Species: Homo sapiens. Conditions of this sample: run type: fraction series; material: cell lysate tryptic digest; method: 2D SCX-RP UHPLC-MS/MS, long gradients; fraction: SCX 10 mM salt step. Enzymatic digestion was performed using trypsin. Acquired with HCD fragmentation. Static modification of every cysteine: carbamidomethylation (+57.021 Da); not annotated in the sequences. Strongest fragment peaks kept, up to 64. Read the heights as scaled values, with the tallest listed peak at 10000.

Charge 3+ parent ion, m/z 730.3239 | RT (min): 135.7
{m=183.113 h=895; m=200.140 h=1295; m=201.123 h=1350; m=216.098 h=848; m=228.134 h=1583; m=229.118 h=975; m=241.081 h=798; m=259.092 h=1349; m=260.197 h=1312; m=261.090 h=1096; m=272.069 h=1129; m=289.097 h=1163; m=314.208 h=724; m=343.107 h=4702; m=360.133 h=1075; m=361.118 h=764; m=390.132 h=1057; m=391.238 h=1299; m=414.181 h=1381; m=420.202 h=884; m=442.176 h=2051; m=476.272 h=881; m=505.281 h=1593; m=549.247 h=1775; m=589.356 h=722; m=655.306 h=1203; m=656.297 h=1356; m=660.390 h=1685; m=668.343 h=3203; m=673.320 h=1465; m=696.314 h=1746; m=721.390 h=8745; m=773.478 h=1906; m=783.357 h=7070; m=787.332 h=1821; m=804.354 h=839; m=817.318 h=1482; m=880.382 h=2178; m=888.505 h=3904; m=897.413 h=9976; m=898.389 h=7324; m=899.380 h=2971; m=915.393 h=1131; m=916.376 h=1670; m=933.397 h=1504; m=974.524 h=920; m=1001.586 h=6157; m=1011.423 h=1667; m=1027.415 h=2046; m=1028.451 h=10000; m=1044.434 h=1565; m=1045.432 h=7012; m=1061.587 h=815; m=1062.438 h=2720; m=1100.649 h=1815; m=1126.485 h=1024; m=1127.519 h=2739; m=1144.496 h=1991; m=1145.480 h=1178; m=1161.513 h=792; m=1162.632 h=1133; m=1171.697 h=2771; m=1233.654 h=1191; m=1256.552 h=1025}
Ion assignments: 200.140 [a2]; 201.123 [int. EV-CO]; 216.098 [int. NT]; 228.134 [b2]; 229.118 [int. EV]; 241.081 [int. EE-H2O]; 259.092 [int. EE]; 260.197 [y2]; 261.090 [int. EM]; 361.118 [int. MND]; 390.132 [int. EME]; 391.238 [y3]; 505.281 [y4]; 655.306 [b6-H2O]; 668.343 [y5]; 673.320 [b6]; 787.332 [b7-NH3]; 804.354 [b7]; 880.382 [y7-NH3]; 897.413 [y7]; 915.393 [b8-H2O]; 916.376 [b8-NH3]; 933.397 [b8]; 1011.423 [y8-NH3]; 1028.451 [y8]; 1044.434 [b9-H2O]; 1062.438 [b9]; 1127.519 [y9]; 1161.513 [b10]; 1256.552 [y10]
Hits:
1. LNTNTEMEEVMNDYNMLK	confident, 99%
Mods: none
Theoretical neutral mass: 2187.9486 Da
Precursor mass error: +0.6 ppm
Share of listed intensity explained: 42%
Source protein: Intraflagellar transport protein 74 homolog (IFT74, Q96LB3)
Taxon: Homo sapiens
Precursor neutral mass: 2187.950 Da
Order not shown by the fragments: L1-N2, T3-E6, N12-D13, L17-K18